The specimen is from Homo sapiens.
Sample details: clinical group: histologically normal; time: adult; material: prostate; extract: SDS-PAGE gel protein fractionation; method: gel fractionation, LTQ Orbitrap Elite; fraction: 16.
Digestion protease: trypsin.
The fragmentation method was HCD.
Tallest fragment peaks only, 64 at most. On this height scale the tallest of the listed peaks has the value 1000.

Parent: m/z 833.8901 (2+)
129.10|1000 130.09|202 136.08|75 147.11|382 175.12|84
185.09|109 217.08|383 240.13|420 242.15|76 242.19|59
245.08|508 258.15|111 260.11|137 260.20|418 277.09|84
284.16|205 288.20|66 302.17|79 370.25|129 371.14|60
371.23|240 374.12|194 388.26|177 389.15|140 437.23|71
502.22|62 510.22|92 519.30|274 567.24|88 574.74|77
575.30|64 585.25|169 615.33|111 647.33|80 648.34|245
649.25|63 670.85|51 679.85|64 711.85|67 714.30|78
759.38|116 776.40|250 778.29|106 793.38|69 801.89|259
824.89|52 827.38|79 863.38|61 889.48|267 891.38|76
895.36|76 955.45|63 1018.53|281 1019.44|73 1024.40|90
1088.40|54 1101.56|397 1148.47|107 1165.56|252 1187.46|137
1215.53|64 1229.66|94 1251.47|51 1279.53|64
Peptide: DEEKM[Oxidation]EIQEMQLK
How sure: tentative, 50%
Runners-up: DEEKM[Oxidation]ELQEMQLK [tentative, 50%]
The I/L forms fit the peaks equally well.
Fragment ions (first sequence):
147.11 → y1
260.20 → y2
388.26 → y3
519.30 → y4
648.34 → y5
776.40 → y6
889.48 → y7
1018.53 → y8
1165.56 → y9
647.33 → y10(2+)
711.85 → y11(2+)
245.08 → b2
374.12 → b3
502.22 → b4
649.25 → b5
778.29 → b6
891.38 → b7
1019.44 → b8
510.22 → b8(2+)
1148.47 → b9
574.74 → b9(2+)
1279.53 → b10
129.10 → y1-H2O
130.09 → y1-NH3
242.19 → y2-H2O
370.25 → y3-H2O
371.23 → y3-NH3
759.38 → y6-NH3
1101.56 → y9-CH4SO
1229.66 → y10-CH4SO
615.33 → y10-CH4SO(2+)
679.85 → y11-CH4SO(2+)
585.25 → b5-CH4SO
714.30 → b6-CH4SO
827.38 → b7-CH4SO
1215.53 → b10-CH4SO
217.08 → a2
863.38 → a7
801.89 → precursor-CH4SO(2+)
824.89 → precursor-H2O(2+)
240.13 → int EK-H2O
242.15 → int IQ
258.15 → int EK
260.11 → int MQ
277.09 → int M[Oxidation]E
371.14 → int QEM-H2O
389.15 → int QEM